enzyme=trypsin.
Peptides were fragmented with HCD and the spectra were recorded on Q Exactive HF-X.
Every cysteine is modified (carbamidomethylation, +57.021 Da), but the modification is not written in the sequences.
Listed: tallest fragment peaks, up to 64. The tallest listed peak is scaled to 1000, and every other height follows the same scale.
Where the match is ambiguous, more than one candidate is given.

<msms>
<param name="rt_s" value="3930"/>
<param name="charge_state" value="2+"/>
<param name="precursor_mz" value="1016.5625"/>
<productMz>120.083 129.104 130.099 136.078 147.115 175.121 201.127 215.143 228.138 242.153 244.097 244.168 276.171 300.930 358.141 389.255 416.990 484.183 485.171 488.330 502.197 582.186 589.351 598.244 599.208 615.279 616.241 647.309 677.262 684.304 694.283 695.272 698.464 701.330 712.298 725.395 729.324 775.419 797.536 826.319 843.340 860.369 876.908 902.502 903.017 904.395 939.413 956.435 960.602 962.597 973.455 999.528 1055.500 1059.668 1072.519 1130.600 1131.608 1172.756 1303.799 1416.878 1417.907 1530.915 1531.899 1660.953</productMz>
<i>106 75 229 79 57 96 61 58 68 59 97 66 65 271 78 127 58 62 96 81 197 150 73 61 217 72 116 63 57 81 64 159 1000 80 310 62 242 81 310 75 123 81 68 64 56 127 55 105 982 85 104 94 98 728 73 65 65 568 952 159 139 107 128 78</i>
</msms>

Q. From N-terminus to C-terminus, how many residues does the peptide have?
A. Residues: 18.

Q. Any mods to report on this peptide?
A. None to report.

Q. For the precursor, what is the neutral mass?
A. That works out to 2031.110 Da: (m/z − 1.00728) × 2.

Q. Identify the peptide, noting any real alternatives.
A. NGSNENIMLVYVPIVLTR (near certain, 99%)

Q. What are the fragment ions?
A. 698.464 -> y6, 960.602 -> y8, 1303.799 -> y11, 1059.668 -> y9, 1172.756 -> y10, 712.298 -> b7-NH3, 797.536 -> y7, 729.324 -> b7, 599.208 -> b6-NH3, 502.197 -> b5, 1416.878 -> y12, 389.255 -> y3, 843.340 -> b8-NH3, 616.241 -> b6, 1530.915 -> y13, 956.435 -> b9-NH3, 973.455 -> b9, 1055.500 -> b10-NH3, 244.097 -> internal-NE, 485.171 -> b5-NH3, 175.121 -> y1, 860.369 -> b8, 488.330 -> y4, 701.330 -> a7, 136.078 -> immonium Y, 358.141 -> internal-NEN, 1072.519 -> b10, 228.138 -> internal-NI, 276.171 -> y2, 484.183 -> b5-H2O, 215.143 -> internal-LT

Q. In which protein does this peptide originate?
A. Thiol reductant ABC exporter subunit CydC (cydC, A0AAW9JLA8, Carnobacterium maltaromaticum), residues 67 to 84.

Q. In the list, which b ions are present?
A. b5, b6, b7, b8, b9 and b10.